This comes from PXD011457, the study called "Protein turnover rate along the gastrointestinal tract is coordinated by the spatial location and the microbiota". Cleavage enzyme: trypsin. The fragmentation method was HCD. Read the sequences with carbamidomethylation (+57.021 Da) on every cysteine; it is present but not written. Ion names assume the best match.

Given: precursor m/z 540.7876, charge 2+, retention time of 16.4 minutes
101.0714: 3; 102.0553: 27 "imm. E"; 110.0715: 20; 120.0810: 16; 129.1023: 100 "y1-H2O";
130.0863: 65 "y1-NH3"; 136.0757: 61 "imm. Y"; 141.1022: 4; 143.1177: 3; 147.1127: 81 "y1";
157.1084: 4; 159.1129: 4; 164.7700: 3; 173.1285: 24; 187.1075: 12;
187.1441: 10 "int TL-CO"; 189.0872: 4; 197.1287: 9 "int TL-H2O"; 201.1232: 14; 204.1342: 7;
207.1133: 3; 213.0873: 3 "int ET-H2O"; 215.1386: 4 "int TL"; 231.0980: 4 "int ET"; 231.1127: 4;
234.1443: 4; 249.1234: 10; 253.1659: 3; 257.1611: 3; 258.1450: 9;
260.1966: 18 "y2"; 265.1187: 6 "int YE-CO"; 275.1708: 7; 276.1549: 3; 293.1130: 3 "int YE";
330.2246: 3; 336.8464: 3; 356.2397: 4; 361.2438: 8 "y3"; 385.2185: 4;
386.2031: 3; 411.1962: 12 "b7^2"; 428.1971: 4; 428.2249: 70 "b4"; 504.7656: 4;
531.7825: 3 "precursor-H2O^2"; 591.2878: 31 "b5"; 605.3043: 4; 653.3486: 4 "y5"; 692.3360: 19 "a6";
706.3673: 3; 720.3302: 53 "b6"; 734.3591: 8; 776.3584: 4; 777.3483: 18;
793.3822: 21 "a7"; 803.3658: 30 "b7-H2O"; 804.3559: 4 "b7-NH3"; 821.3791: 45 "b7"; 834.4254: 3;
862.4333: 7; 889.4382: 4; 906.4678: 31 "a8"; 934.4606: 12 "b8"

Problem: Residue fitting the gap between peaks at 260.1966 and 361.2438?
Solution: Measured gap 101.0472 versus residue mass 101.0477: a match to threonine (T).

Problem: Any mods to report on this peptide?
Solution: The answer is no.

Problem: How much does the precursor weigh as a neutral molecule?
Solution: The expression (m/z − 1.00728) × 2 evaluates to 1079.561 Da.

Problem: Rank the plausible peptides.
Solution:
  RGVDYETLK (0.99)

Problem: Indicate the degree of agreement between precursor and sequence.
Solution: Computed m/z 540.7878, giving -0.4 ppm error.

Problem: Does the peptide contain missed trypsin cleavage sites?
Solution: Cleavage did not occur after R1; the total is 1.

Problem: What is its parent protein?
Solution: All-trans-retinol 13,14-reductase (Retsat, Q64FW2), residues 481 to 489.